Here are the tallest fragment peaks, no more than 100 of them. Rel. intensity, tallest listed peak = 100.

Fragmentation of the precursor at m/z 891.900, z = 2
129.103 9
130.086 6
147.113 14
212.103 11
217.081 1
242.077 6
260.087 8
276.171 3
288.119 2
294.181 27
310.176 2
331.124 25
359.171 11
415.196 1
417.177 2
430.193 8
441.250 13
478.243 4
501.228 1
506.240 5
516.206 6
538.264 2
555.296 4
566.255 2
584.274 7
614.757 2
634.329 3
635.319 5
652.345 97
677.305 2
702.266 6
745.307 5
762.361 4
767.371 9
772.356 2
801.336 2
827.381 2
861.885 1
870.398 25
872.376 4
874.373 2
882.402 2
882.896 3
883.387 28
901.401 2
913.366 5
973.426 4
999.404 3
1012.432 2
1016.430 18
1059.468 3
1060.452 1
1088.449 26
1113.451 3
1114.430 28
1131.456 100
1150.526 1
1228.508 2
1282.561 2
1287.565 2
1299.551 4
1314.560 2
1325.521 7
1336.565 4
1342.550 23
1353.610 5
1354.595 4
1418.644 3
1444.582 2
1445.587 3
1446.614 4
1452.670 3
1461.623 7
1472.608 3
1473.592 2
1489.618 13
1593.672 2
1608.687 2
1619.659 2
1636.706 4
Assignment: (+43.01)-SEAVADREDDPNFFK (confidence 0.99)
PTMs: carbamylation on the N-terminus; Theoretical neutral mass: 1781.7857 Da; Matched intensity: 80%; Bonds covered: 13 of 14; Source protein: Glutamate dehydrogenase 1, mitochondrial (GLUD1, P00367); Residues: 54-68; Organism: Homo sapiens; Precursor neutral mass: 1781.785 Da; Residues the ladder does not order: S1-E2
Annotation: 1131.46 b10; 652.35 y5; 883.39 p-NH3 2+; 1114.43 b10-NH3; 294.18 y2; 331.12 b3; 1342.55 b12; 1016.43 b9; 147.11 y1; 441.25 y3; 1489.62 b13; 359.17 PNF internal; 212.10 PN internal; 129.10 y1-H2O; 767.37 y6; 260.09 b2; 430.19 b4; 584.27 y9 2+; 1461.62 a13; 1325.52 b12-NH3; 516.21 DRED internal; 242.08 b2-H2O; 130.09 y1-NH3; 635.32 y5-NH3; 1353.61 y11; 745.31 b13 2+; 506.24 PNFF internal; 762.36 y13 2+; 555.30 y4; 999.40 b9-NH3; 276.17 y2-H2O; 882.90 p-H2O 2+; 1452.67 y12; 1113.45 b10-H2O; 901.40 b8; 614.76 b11 2+; 1282.56 y10; 772.36 b7; 538.26 y4-NH3; 1314.56 a12; 1619.66 b14-NH3; 1228.51 b11; 882.40 y7; 677.31 y11 2+; 1150.53 y9-NH3; 501.23 b5

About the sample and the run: Sample source (organism): Homo sapiens. Sample conditions: run type: fraction series; strain: Hep3B; material: cells; health: hepatocellular carcinoma; method: Q Exactive, data-dependent LC-MS/MS; fraction: fraction 18. Fragmentation method: HCD.